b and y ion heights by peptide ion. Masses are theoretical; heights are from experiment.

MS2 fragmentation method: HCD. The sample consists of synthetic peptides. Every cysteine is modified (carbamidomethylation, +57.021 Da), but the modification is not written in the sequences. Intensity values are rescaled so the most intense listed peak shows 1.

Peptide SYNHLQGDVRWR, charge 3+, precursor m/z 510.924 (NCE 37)
-----
175.119 | 0.08 y1,
251.103 | 0.05 b2,
259.153 | 0.01 y3 2+,
308.688 | 1.00 y4 2+,
361.198 | 0.10 y2,
366.201 | 0.01 y5 2+,
394.712 | 0.02 y6 2+,
458.741 | 0.10 y7 2+,
502.204 | 0.05 b4,
515.283 | 0.21 y8 2+,
583.812 | 0.13 y9 2+,
615.289 | 0.04 b5,
616.368 | 0.06 y4,
640.834 | 0.13 y10 2+,
788.416 | 0.02 y6,
915.396 | 0.02 b8,
916.475 | 0.02 y7,
1029.559 | 0.02 y8
-----

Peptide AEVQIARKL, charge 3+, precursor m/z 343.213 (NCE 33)
-----
132.102 | 0.07 y1,
201.087 | 0.25 b2,
244.171 | 0.02 y4 2+,
260.197 | 0.12 y2,
300.713 | 0.03 y5 2+,
364.742 | 0.03 y6 2+,
414.277 | 0.02 y7 2+,
416.298 | 0.13 y3,
487.335 | 0.88 y4,
600.419 | 1.00 y5,
728.478 | 0.48 y6
-----

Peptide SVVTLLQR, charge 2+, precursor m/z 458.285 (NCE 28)
-----
175.119 | 0.04 y1,
187.108 | 0.50 b2,
265.176 | 0.01 y4 2+,
286.176 | 0.08 b3,
303.178 | 0.06 y2,
365.235 | 0.09 y6 2+,
387.224 | 0.04 b4,
416.262 | 0.21 y3,
529.346 | 0.27 y4,
630.393 | 0.74 y5,
729.462 | 1.00 y6
-----

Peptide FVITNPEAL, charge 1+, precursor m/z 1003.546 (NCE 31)
-----
132.102 | 0.04 y1,
247.144 | 0.60 b2,
360.228 | 0.17 b3,
429.234 | 1.00 y4,
461.276 | 0.11 b4,
543.277 | 0.11 y5,
575.319 | 0.11 b5
-----

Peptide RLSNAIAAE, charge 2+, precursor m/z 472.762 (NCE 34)
-----
148.060 | 0.80 y1,
219.098 | 0.59 y2,
271.656 | 0.07 b5 2+,
290.135 | 0.08 y3,
328.198 | 0.11 b6 2+,
363.716 | 0.05 b7 2+,
471.267 | 0.12 b4,
542.305 | 1.00 b5,
655.389 | 0.65 b6,
726.426 | 0.82 b7,
797.463 | 0.26 b8
-----

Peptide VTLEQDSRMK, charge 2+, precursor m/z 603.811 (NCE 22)
-----
147.113 | 0.14 y1,
201.123 | 0.28 b2,
278.153 | 0.10 y2,
314.207 | 0.03 b3,
443.250 | 0.17 b4,
447.211 | 0.12 y7 2+,
465.238 | 0.07 b8 2+,
503.753 | 1.00 y8 2+,
521.286 | 0.32 y4,
530.758 | 0.04 b9 2+,
554.277 | 0.68 y9 2+,
571.309 | 0.06 b5,
636.313 | 0.19 y5,
686.336 | 0.16 b6,
764.372 | 0.46 y6,
893.415 | 0.37 y7,
929.469 | 0.10 b8,
1006.499 | 0.32 y8,
1060.509 | 0.14 b9
-----

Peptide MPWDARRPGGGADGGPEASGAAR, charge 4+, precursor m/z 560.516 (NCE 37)
-----
175.119 | 0.10 y1,
231.127 | 0.02 y5 2+,
246.156 | 0.03 y2,
317.193 | 0.05 y3,
374.215 | 0.26 y4,
379.693 | 0.04 y8 2+,
461.247 | 0.39 y5,
475.554 | 0.02 b14 3+,
530.207 | 0.02 b4,
532.284 | 0.35 y6,
570.619 | 0.02 y19 3+,
626.804 | 0.02 b12 2+,
661.326 | 0.15 y7,
684.317 | 0.26 b13 2+,
703.339 | 0.03 y22 3+,
712.828 | 0.11 b14 2+,
741.339 | 1.00 b15 2+,
758.379 | 0.02 y8,
789.865 | 0.02 b16 2+,
854.386 | 0.15 b17 2+,
889.905 | 0.01 b18 2+
-----

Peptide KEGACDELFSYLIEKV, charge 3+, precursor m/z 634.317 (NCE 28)
-----
118.086 | 0.15 y1,
246.181 | 0.38 y2,
258.145 | 0.13 b2,
301.200 | 0.06 y5 2+,
331.134 | 0.04 b6 2+,
375.224 | 0.32 y3,
382.731 | 0.09 y6 2+,
386.203 | 0.08 b4,
395.655 | 0.21 b7 2+,
426.247 | 0.06 y7 2+,
452.197 | 0.08 b8 2+,
488.308 | 0.59 y4,
499.781 | 0.18 y8 2+,
525.732 | 0.07 b9 2+,
546.234 | 0.11 b5,
569.248 | 0.11 b10 2+,
601.392 | 0.57 y5,
650.779 | 0.12 b11 2+,
661.261 | 0.18 b6,
707.321 | 0.14 b12 2+,
763.863 | 0.02 b13 2+,
764.455 | 0.43 y6,
790.304 | 1.00 b7,
828.385 | 0.04 b14 2+,
851.487 | 0.91 y7,
903.388 | 0.98 b8,
998.556 | 0.57 y8,
1050.456 | 0.20 b9,
1111.640 | 0.08 y9,
1137.488 | 0.14 b10,
1300.551 | 0.10 b11,
1413.635 | 0.04 b12
-----

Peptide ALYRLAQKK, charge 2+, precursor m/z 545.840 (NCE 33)
-----
147.113 | 0.55 y1,
185.128 | 0.12 b2,
275.208 | 0.23 y2,
348.192 | 0.01 b3,
403.266 | 0.03 y3,
453.780 | 0.08 y7 2+,
472.787 | 0.04 b8 2+,
474.303 | 0.05 y4,
504.293 | 0.20 b4,
510.322 | 0.06 y8 2+,
587.388 | 0.04 y5,
617.377 | 0.14 b5,
688.414 | 0.39 b6,
816.473 | 1.00 b7,
906.552 | 0.23 y7,
944.568 | 0.93 b8,
1019.636 | 0.02 y8
-----

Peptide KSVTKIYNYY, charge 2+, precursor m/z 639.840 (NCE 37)
-----
182.081 | 1.00 y1,
216.134 | 0.76 b2,
315.203 | 0.29 b3,
329.218 | 0.24 b6 2+,
345.145 | 0.94 y2,
410.750 | 0.18 b7 2+,
416.250 | 0.53 b4,
544.345 | 0.53 b5,
657.429 | 0.41 b6,
820.493 | 0.59 b7,
863.430 | 0.18 y6,
934.536 | 0.35 b8,
964.477 | 0.18 y7,
1150.578 | 0.12 y9
-----